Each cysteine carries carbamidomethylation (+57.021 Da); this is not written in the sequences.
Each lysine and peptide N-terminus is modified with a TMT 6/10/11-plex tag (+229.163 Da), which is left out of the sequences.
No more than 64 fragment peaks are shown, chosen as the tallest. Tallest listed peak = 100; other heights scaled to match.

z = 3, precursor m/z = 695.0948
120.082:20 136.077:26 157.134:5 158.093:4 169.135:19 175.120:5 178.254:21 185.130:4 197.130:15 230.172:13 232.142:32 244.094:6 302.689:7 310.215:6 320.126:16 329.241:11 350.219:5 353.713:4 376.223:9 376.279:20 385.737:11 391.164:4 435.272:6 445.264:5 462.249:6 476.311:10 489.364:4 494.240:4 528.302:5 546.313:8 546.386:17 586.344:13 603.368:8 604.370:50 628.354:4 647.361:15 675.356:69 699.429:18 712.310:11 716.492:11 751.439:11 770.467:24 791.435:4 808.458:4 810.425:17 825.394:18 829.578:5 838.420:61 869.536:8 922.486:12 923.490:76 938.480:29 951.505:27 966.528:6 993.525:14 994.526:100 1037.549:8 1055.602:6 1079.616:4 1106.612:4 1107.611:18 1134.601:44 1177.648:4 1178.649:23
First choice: GDIALAVADQALGLGIK (0.90)
Formula: C88[13C]8H165N21[15N]2O27 | Calculated monoisotopic mass: 2082.2454 Da | Precursor error: +8.2 ppm | Matched intensity: 13% | Bonds covered: 10 of 16 | Protein's organism: Desulfitobacterium hafniense
Fragment annotation:
120.082 20 none
136.077 26 none
157.134 5 none
158.093 4 none
169.135 19 none
175.120 5 none
178.254 21 none
185.130 4 none
197.130 15 none
230.172 13 whole tag
232.142 32 none
244.094 6 none
302.689 7 none
310.215 6 none
320.126 16 none
329.241 11 none
350.219 5 none
353.713 4 none
376.223 9 none
376.279 20 y1
385.737 11 none
391.164 4 none
435.272 6 none
445.264 5 none
462.249 6 none
476.311 10 none
489.364 4 y2
494.240 4 none
528.302 5 none
546.313 8 none
546.386 17 y3
586.344 13 b4
603.368 8 none
604.370 50 none
628.354 4 none
647.361 15 none
675.356 69 none
699.429 18 b5
712.310 11 none
716.492 11 y5
751.439 11 none
770.467 24 b6
791.435 4 none
808.458 4 none
810.425 17 none
825.394 18 none
829.578 5 y6
838.420 61 none
869.536 8 b7
922.486 12 none
923.490 76 none
938.480 29 none
951.505 27 none
966.528 6 none
993.525 14 none
994.526 100 none
1037.549 8 none
1055.602 6 b9
1079.616 4 none
1106.612 4 none
1107.611 18 none
1134.601 44 none
1177.648 4 none
1178.649 23 none

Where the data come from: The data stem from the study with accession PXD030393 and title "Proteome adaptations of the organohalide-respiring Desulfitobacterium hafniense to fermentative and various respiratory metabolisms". Taxonomy: Desulfitobacterium hafniense DCB-2. Recorded for this sample: strain: DCB-2; material: cells; extract: OFF-Gel peptide fraction; fraction: 01. The protease here was trypsin. Measured on Orbitrap Fusion Lumos (HCD).